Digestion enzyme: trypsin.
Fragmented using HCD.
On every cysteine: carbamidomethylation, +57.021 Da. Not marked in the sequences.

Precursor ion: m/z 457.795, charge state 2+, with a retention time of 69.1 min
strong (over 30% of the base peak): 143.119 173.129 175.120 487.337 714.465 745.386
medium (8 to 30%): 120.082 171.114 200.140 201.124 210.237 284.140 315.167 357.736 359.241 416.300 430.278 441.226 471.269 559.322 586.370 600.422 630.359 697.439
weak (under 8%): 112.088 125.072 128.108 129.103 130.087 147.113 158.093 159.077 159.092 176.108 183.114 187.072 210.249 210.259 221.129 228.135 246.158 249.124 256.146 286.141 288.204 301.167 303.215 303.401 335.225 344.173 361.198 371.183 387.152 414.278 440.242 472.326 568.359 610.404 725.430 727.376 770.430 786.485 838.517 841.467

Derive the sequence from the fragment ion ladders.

Precursor m/z 457.795, charge 2+, neutral mass 913.575 Da.

The y ions, taken from the C-terminus, build up from water plus a proton (19.018):
y1 147.113: +128.095 = K
y2 303.215: +156.102 = R
y3 416.300: +113.085 = L/I
y4 487.337: +71.037 = A
y5 600.422: +113.085 = L/I
y6 714.465: +114.043 = N
Last y -> MH+ (whole peptide): 200.12 = possibly L/I + S, or T + V

From the N-terminus, the b series, with one proton (1.007) as its origin:
b2 201.124: +200.117 = possibly L/I + S, or T + V
b3 315.167: +114.043 = N

What the steps support is {200.117}NLALRK; they leave the rest open. Mass does not tell L from I, so L stands for either.

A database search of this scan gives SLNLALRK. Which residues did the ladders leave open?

200.117 = SL (calculated 200.116)
Total: 913.571 Da calculated, 913.575 Da from the precursor.

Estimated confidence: 99%
Assigned peaks:
R-NH3 immonium	112.088
y1-H2O	129.103
y1-NH3	130.087
y1	147.113
a2	173.129
b2-H2O	183.114
internal LN-CO	200.140
b2	201.124
internal LN	228.135
y2	303.215
b3	315.167
y6++	357.736
y7++	414.278
y3	416.300
y4	487.337
y5	600.422
y6-NH3	697.439
y6	714.465